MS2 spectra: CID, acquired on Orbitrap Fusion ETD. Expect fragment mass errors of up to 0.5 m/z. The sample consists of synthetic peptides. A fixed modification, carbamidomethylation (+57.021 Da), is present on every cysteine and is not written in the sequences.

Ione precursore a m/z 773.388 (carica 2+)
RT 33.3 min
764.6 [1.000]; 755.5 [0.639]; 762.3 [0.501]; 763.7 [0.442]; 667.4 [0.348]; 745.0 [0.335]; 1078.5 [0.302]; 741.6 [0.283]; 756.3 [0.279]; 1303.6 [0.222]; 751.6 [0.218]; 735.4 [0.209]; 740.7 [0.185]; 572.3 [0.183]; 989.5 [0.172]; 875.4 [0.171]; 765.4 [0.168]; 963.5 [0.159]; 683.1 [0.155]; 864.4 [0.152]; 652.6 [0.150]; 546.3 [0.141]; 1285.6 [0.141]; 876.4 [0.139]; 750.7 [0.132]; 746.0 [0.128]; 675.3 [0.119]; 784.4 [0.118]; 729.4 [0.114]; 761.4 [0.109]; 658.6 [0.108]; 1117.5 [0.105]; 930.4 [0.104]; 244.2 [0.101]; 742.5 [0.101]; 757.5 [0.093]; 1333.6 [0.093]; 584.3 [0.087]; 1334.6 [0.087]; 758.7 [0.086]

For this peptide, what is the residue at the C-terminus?
R = arginine.

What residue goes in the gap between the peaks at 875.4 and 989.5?
A gap of 114.1 fits asparagine (N), residue mass 114.0.

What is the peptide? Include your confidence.
LVTDQNISENWAR
Probability correct: 0.99

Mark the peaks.
ion	m/z
y4	546.3
y11^2	667.4
y5	675.3
y6	762.3
parent-H2O^2	764.6
b7	784.4
y7	875.4
y8	989.5
y9	1117.5
y11	1333.6
y11+i	1334.6

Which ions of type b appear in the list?
b7.

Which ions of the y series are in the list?
y4, y5, y6, y7, y8, y9 and y11.

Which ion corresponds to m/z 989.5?
The peak at m/z 989.5 is y8: the last 8 residues (NISENWAR), charge 1+.